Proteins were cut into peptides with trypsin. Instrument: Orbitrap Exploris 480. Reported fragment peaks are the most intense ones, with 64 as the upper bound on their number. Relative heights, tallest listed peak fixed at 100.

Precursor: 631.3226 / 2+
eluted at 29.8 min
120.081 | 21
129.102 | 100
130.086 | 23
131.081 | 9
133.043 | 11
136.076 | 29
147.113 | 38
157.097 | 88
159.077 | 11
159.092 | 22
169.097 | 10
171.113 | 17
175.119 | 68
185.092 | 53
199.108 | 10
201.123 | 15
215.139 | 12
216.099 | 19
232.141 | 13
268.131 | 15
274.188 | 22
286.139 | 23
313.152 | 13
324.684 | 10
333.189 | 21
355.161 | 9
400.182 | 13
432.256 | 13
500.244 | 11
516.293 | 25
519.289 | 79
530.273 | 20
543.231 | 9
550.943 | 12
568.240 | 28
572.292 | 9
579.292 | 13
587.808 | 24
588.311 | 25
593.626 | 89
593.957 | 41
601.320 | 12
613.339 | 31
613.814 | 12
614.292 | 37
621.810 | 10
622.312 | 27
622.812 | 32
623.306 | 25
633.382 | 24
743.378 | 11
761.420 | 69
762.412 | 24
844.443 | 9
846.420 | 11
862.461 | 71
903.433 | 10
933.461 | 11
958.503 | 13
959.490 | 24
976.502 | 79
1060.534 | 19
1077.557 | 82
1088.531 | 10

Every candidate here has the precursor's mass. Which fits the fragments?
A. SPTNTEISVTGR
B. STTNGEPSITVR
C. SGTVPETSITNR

Choice A, SPTNTEISVTGR.

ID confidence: very strong
Peak assignments:
131.081  int TG-CO
157.097  a2
159.077  int TG
171.113  int PT-CO
175.119  y1
185.092  b2
199.108  int PT
201.123  int IS
216.099  int TN
232.141  y2
268.131  b3-H2O
286.139  b3
313.152  int PTN
333.189  y3
400.182  b4
432.256  y4
519.289  y5
530.273  y10-H2O++
579.292  y11-NH3++
587.808  y11++
588.311  y11++ isotope
622.312  p-H2O++
622.812  p-NH3++
761.420  y7
844.443  y8-H2O
862.461  y8
958.503  y9-H2O
959.490  y9-NH3
976.502  y9
1060.534  y10-NH3
1077.557  y10